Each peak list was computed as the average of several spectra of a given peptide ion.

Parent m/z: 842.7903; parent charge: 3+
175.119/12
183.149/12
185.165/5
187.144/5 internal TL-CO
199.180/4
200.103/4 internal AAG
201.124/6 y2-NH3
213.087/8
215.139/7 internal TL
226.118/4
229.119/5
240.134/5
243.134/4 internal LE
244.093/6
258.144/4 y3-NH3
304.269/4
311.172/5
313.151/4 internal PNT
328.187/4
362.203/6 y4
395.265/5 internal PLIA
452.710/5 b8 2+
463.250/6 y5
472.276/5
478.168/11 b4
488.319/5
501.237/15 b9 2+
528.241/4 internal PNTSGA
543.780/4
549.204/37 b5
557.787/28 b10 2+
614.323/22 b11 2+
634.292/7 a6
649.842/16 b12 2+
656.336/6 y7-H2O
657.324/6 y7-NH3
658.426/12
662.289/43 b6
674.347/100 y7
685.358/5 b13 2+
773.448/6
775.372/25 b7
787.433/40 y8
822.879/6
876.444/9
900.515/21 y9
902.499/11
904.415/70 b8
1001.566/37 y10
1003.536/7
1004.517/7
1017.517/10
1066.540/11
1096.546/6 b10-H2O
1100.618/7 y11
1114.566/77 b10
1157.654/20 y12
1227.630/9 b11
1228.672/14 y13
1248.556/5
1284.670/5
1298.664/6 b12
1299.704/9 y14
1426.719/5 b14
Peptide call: Q[Gln->pyro-Glu]HNDAILEPLIAAGVTLLPNTSGAK, probability 99%
PTMs: cyclisation to pyroglutamate on Q1
Monoisotopic mass: 2525.3490 Da
Matched intensity: 80%
Protein: Thiazole synthase (thiG, P30139)
Protein positions: 49-73
Taxon: Escherichia coli
Residues the ladder does not order: Q1-D4, P19-N20, S22-K25

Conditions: Derived from Escherichia coli. MS/MS fragmentation: HCD.